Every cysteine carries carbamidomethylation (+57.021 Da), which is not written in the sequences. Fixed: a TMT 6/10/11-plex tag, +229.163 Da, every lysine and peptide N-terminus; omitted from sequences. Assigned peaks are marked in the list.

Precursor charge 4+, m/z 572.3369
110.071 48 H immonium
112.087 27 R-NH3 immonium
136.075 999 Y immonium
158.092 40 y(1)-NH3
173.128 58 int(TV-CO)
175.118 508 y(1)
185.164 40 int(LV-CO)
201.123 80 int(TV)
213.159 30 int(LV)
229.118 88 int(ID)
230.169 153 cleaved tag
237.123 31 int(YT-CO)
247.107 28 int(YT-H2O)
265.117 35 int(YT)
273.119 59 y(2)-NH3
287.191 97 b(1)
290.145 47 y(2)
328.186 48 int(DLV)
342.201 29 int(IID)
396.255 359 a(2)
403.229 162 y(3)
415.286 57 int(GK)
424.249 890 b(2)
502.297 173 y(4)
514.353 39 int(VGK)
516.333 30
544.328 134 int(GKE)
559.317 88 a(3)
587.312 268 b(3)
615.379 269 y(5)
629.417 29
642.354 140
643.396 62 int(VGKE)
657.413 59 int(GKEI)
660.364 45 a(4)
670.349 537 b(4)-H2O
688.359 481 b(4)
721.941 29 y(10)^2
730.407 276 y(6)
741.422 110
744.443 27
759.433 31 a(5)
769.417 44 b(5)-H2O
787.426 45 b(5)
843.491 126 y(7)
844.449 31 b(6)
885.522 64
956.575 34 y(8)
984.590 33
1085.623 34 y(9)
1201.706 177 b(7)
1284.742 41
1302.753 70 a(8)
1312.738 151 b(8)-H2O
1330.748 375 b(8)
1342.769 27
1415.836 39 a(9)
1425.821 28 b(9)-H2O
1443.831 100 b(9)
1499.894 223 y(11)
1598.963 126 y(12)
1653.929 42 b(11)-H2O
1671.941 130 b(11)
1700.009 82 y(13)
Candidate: GHYTVGKEIIDLVLDR (prob. 50%); else GHYTVGKELIDLVLDR (prob. 50%)
The sequence fits with Ile and with Leu.

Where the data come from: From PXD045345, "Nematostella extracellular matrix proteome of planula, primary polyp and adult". Organism: Nematostella vectensis. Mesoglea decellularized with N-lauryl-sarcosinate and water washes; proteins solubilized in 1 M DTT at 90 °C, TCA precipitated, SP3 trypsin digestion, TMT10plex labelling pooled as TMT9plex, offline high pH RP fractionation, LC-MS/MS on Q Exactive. The protease here was trypsin. Source instrument: Q Exactive.